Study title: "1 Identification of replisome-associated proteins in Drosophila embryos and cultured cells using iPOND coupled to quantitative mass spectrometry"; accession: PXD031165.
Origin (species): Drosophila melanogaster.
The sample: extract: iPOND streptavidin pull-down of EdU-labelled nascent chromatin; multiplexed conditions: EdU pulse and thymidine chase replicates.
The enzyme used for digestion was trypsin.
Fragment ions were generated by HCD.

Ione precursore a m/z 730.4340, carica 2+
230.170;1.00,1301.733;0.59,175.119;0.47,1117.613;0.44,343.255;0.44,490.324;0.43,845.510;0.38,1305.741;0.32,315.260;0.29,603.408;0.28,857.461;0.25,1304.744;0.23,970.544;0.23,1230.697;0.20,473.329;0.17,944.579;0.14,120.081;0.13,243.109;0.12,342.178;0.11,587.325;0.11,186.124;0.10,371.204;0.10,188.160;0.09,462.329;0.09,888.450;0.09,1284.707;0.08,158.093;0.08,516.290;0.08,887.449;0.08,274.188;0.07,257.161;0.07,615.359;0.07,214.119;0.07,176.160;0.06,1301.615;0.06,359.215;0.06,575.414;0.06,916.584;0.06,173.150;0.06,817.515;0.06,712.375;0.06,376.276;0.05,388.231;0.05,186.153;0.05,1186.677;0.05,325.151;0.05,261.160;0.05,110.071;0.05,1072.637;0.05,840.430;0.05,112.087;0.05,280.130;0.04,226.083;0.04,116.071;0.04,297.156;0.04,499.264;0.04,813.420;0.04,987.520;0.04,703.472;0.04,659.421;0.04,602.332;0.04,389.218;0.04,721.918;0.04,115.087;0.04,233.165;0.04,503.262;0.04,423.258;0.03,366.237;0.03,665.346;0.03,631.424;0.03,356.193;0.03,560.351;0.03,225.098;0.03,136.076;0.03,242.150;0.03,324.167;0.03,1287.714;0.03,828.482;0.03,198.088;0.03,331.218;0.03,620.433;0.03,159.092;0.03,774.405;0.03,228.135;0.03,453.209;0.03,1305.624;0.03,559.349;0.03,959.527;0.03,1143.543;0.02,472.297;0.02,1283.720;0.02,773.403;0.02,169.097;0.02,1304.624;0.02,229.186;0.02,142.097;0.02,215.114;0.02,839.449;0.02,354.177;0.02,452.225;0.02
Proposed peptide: (tmt)-LFIQNVQNVR (confidence 99%)
Mods: a TMT 6/10/11-plex tag on the N-terminus
Formula: C63[13C]4H111N18[15N]O17
Theoretical neutral mass: 1458.8510 Da
Mass error: +1.7 ppm
Bond coverage: 8 of 9
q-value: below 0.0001
From protein: Presequence protease, mitochondrial (CG3107, Q9V9E3)
Location: 599-608
Protein's organism: Drosophila melanogaster
Stretches of unproven order: Q4-N5
Fragment assignments: 112.087 [immonium R-NH3]; 120.081 [immonium F]; 158.093 [y1-NH3]; 175.119 [y1]; 186.124 [NV-CO internal]; 214.119 [NV internal]; 215.114 [QN-CO internal]; 228.135 [VQ internal]; 230.170 [whole tag]; 233.165 [FI-CO internal]; 242.150 [IQ internal]; 243.109 [QN internal]; 257.161 [y2-NH3]; 261.160 [FI internal]; 274.188 [y2]; 315.260 [a1]; 342.178 [QNV internal]; 343.255 [b1]; 356.193 [IQN internal]; 371.204 [y3-NH3]; 388.231 [y3]; 389.218 [FIQ internal]; 462.329 [a2]; 490.324 [b2]; 499.264 [y4-NH3]; 503.262 [FIQN internal]; 516.290 [y4]; 575.414 [a3]; 603.408 [b3]; 615.359 [y5]; 712.375 [y6-NH3]; 721.918 [precursor-NH3(2+)]; 817.515 [a5]; 828.482 [b5-NH3]; 840.430 [y7-NH3]; 845.510 [b5]; 857.461 [y7]; 916.584 [a6]; 944.579 [b6]; 970.544 [y8]; 1072.637 [b7]; 1117.613 [y9]; 1186.677 [b8]